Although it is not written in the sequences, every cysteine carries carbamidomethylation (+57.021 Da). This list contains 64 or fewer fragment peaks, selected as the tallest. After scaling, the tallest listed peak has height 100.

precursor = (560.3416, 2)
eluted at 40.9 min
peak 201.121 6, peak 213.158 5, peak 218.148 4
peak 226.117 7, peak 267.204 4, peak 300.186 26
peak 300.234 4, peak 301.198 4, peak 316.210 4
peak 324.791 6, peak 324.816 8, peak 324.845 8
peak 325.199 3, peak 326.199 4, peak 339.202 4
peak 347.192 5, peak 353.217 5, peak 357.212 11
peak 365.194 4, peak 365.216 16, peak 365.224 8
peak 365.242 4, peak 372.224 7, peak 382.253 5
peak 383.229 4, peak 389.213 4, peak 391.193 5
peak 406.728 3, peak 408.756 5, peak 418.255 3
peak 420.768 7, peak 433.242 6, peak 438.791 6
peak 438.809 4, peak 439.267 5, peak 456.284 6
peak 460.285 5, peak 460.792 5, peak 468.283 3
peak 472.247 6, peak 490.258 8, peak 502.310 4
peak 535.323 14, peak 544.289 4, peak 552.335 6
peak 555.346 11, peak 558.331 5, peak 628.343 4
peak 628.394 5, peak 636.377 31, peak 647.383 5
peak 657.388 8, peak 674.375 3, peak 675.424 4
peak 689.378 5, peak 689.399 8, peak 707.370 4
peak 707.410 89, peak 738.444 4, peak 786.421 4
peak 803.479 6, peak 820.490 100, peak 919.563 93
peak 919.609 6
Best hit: TVVLATAVFAK
Reliability: very high
Close rivals: none close
Modifications: none; Molecular formula: C53H90N12O14; Theoretical neutral mass: 1118.6699 Da; Error: -1.2 ppm; Explained intensity: 59%; Taxon: Caulobacter vibrioides
Peaks accounted for: 218.148 (y2) | 365.216 (y3) | 535.323 (y5) | 636.377 (y6) | 707.410 (y7) | 820.490 (y8) | 919.563 (y9) | 460.285 (y9^2) | 201.121 (b2) | 689.399 (y7-H2O) | 803.479 (y8-NH3) | 213.158 (VL internal) | 357.212 (LATA internal) | 460.792 (y9^2+i)

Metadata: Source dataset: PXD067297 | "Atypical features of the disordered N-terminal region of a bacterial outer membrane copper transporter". The sample material stems from Caulobacter vibrioides NA1000. Sample details: strain: NA1000; medium: PYE. Digestion of the proteins employed trypsin. Measured on timsTOF Pro.